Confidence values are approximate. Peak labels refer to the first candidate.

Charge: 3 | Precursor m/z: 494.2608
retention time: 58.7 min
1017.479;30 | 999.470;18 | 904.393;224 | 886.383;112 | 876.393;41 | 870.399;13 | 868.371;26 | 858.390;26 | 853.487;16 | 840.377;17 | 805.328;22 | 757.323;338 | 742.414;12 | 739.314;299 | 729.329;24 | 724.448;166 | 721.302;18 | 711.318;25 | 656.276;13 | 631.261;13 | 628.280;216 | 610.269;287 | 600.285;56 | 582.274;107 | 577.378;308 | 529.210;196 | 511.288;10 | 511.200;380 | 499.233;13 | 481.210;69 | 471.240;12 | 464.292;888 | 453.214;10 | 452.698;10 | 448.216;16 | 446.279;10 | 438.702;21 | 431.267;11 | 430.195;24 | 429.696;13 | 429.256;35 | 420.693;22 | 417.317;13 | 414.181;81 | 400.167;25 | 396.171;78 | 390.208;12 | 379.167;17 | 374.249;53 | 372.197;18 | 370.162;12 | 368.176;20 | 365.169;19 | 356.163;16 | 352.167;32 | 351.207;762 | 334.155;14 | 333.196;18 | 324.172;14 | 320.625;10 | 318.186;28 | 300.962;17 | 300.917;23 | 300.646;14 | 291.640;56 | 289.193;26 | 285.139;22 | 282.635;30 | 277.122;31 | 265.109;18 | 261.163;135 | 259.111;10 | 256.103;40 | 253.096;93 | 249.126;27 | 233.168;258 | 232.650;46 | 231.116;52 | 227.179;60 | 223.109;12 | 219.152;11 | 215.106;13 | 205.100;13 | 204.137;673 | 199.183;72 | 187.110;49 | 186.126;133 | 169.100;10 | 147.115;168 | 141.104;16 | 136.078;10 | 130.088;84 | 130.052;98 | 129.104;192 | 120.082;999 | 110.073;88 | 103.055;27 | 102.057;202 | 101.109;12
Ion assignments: 147.12 y1 | 204.14 y2 | 351.21 y3 | 464.29 y4 | 232.65 y4^2 | 577.38 y5 | 289.19 y5^2 | 724.45 y6 | 853.49 y7 | 277.12 b2 | 414.18 b3 | 529.21 b4 | 265.11 b4^2 | 628.28 b5 | 757.32 b6 | 379.17 b6^2 | 904.39 b7 | 452.70 b7^2 | 1017.48 b8 | 129.10 y1-18 | 130.09 y1-17 | 186.13 y2-18 | 187.11 y2-17 | 333.20 y3-18 | 446.28 y4-18 | 259.11 b2-18 | 396.17 b3-18 | 511.20 b4-18 | 256.10 b4-18^2 | 610.27 b5-18 | 739.31 b6-18 | 370.16 b6-18^2 | 886.38 b7-18 | 999.47 b8-18 | 102.06 a1 | 249.13 a2 | 600.29 a5 | 729.33 a6 | 199.18 internal IL-28 | 205.10 internal FG | 215.11 internal DV | 227.18 internal IL | 233.17 internal FI-28 | 253.10 internal HD | 261.16 internal FI | 285.14 internal FH | 318.19 internal LFG | 352.17 internal HDV | 372.20 internal EFI-18 | 374.25 internal FIL | 390.21 internal EFI | 400.17 internal FHD | 431.27 internal ILFG | 481.21 internal HDVE | 499.23 internal FHDV | 101.11 immonium K | 110.07 immonium H | 120.08 immonium F
Likeliest peptide: EFHDVEFILFGK
Est. probability: 99%
PTMs: none; Chemical formula: C72H101N15O19; Calculated mass: 1479.7398 Da; Backbone bonds with an ion: 10 of 11; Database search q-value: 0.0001; From protein: Phosphate acyltransferase (plsX, A0AAW9K0L1); Location: 27-38; Protein's organism: Carnobacterium maltaromaticum; Precursor neutral mass: 1479.761 Da; Order not fixed by the main ion series: E1-F2

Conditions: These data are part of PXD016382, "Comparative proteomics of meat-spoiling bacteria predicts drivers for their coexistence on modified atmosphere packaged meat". Sample details: material: bacterial cells; medium: meat simulation medium; time: exponential growth phase. The protease used was trypsin. Precursors were fragmented using HCD; instrument: Q Exactive HF-X.